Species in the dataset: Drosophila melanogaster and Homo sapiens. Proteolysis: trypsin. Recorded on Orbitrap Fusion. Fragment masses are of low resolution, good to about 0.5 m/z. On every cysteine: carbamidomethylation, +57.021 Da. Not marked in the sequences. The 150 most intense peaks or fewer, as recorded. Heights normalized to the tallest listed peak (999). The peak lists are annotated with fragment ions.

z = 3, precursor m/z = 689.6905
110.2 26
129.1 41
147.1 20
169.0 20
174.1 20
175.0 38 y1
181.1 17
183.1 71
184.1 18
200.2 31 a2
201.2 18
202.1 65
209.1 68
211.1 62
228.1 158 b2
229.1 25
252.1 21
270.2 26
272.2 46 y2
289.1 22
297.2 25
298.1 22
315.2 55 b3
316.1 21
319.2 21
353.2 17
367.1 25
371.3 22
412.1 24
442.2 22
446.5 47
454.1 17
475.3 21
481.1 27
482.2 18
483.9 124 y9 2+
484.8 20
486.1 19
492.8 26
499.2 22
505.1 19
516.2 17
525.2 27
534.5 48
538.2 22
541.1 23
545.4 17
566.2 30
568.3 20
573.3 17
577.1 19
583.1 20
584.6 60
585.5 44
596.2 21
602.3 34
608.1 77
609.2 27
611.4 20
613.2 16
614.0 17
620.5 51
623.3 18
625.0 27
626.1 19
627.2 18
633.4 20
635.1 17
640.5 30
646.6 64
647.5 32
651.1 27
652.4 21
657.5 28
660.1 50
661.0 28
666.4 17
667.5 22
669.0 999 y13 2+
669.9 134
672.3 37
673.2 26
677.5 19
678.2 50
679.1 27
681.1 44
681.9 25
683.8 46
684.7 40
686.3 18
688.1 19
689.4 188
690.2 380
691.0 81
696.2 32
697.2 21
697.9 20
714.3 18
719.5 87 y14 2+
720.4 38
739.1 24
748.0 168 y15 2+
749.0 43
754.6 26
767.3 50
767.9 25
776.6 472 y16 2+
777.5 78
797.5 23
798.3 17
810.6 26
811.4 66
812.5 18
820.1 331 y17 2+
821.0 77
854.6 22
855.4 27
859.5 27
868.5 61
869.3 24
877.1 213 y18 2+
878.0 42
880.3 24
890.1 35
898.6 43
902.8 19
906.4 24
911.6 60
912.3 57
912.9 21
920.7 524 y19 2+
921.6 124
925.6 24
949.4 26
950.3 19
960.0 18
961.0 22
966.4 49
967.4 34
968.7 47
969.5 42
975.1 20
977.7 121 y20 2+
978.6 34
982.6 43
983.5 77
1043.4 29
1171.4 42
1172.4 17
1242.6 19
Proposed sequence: LNSNSGGTPATTPGSVTPRPR
Posterior probability: 99%
Modifications: none
Elemental formula: C85H143N29O31
Intensity explained: 40%
Protein match: CLIP-associating protein (chb, Q9NBD7)
Protein positions: 632-652
Organism: Drosophila melanogaster
Residues the ladder does not order: P9-T12, P13-R19